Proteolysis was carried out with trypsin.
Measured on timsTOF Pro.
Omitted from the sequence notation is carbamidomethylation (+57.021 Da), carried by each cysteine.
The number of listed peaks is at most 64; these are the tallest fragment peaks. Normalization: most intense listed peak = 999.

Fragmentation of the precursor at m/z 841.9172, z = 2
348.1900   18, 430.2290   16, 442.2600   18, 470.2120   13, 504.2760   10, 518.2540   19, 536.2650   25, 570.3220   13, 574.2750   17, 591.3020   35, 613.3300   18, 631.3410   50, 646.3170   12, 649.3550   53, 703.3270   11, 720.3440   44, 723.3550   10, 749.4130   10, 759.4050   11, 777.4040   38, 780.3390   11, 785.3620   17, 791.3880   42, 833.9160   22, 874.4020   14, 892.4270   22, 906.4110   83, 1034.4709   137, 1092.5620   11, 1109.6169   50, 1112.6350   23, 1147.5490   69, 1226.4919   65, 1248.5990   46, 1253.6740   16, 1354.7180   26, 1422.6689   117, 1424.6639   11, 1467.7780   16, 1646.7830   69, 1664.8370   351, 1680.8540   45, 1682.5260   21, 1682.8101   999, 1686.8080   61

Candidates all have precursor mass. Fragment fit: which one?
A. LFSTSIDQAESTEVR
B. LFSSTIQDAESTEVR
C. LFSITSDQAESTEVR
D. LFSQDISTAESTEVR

(B)

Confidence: 0.99
Fragment ions:
- 348.1900: b3
- 430.2290: int(STIQ)
- 504.2760: y4
- 518.2540: b5-H2O
- 536.2650: b5
- 574.2750: y10++
- 591.3020: y5
- 631.3410: b6-H2O
- 649.3550: b6
- 703.3270: y6-NH3
- 720.3440: y6
- 749.4130: a7
- 759.4050: b7-H2O
- 777.4040: b7
- 785.3620: y14++
- 791.3880: y7
- 892.4270: b8
- 906.4110: y8
- 1034.4709: y9
- 1147.5490: y10
- 1248.5990: y11
- 1422.6689: y13
- 1682.8101: precursor